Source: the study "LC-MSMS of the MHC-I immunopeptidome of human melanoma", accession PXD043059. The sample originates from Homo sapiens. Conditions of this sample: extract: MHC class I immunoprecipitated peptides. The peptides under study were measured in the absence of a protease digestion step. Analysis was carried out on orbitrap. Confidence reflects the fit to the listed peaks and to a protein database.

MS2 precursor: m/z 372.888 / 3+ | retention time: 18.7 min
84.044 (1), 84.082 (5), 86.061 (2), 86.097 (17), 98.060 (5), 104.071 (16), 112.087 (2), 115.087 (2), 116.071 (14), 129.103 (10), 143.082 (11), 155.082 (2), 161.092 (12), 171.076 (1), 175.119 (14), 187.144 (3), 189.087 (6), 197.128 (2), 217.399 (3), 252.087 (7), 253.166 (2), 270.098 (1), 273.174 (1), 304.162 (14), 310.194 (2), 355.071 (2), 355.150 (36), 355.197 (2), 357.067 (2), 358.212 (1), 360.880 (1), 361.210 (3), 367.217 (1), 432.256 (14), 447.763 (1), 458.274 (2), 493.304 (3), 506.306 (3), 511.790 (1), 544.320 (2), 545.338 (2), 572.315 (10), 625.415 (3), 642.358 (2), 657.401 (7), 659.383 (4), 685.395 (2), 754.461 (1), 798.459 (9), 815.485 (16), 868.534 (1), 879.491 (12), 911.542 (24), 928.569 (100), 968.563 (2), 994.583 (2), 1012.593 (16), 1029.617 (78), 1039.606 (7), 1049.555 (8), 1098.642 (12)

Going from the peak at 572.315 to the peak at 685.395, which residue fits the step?
Delta = 113.080; match: leucine or isoleucine (L/I) (residue mass 113.084).

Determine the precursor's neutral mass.
It comes to 1115.642 Da, via (m/z − 1.00728) × 3.

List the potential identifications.
1) STIRNLKER (prob. 99%)

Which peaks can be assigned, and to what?
immonium E-H2O: 84.044
immonium K-NH3: 84.082
immonium L/I: 86.097
immonium R-NH3: 112.087
a(2): 161.092
b(2)-H2O: 171.076
y(1): 175.119
b(2): 189.087
y(4)^2: 273.174
y(2): 304.162
y(7)^3: 310.194
y(3): 432.256
b(4): 458.274
y(8)-H2O^2: 506.306
a(5): 544.320
y(4): 545.338
b(5): 572.315
y(5)-NH3: 642.358
a(6): 657.401
y(5): 659.383
b(6): 685.395
y(6)-NH3: 798.459
y(6): 815.485
y(7)-NH3: 911.542
y(7): 928.569
y(8)-NH3: 1012.593
y(8): 1029.617